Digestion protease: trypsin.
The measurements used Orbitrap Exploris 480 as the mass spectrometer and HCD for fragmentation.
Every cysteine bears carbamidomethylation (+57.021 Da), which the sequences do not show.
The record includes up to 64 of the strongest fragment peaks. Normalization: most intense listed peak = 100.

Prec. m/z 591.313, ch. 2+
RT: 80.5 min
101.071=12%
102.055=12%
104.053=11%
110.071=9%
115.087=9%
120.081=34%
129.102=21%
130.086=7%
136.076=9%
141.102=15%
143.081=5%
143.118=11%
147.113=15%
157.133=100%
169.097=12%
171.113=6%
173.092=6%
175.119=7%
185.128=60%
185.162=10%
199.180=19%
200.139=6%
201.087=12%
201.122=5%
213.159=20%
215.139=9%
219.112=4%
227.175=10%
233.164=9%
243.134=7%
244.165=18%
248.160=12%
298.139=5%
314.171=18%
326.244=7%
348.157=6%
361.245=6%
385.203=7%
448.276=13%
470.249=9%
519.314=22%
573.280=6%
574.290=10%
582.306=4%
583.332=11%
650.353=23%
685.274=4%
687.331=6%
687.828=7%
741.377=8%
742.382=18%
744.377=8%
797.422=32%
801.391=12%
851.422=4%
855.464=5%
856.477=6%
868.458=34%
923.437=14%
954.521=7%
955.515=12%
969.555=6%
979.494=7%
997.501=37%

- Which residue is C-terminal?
  It is lysine (K).

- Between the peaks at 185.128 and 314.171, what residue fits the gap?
  For a gap of 129.043, the match is glutamate (E), with residue mass 129.043.

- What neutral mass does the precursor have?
  It is 1180.611 Da, since (m/z − 1.00728) × 2 gives that value.

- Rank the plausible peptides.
  ALEAFMASITK (0.99)

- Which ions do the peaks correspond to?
  102.055 imm. E | 104.053 imm. M | 120.081 imm. F | 129.102 y1-H2O | 130.086 y1-NH3 | 147.113 y1 | 157.133 a2 | 173.092 EA-CO internal | 185.128 b2 | 201.087 EA internal | 201.122 SI internal | 215.139 IT internal | 219.112 AF internal | 243.134 LE internal | 248.160 y2 | 314.171 b3 | 348.157 EAF internal | 361.245 y3 | 448.276 y4 | 519.314 y5 | 582.306 precursor-H2O(2+) | 650.353 y6 | 797.422 y7 | 868.458 y8 | 979.494 y9-H2O | 997.501 y9

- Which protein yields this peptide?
  HU family DNA-binding protein (DWX27_16345, A0A3E4L2H7, Bacteroides intestinalis), residues 24 to 34.

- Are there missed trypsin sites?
  It has none.

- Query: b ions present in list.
  b2 and b3.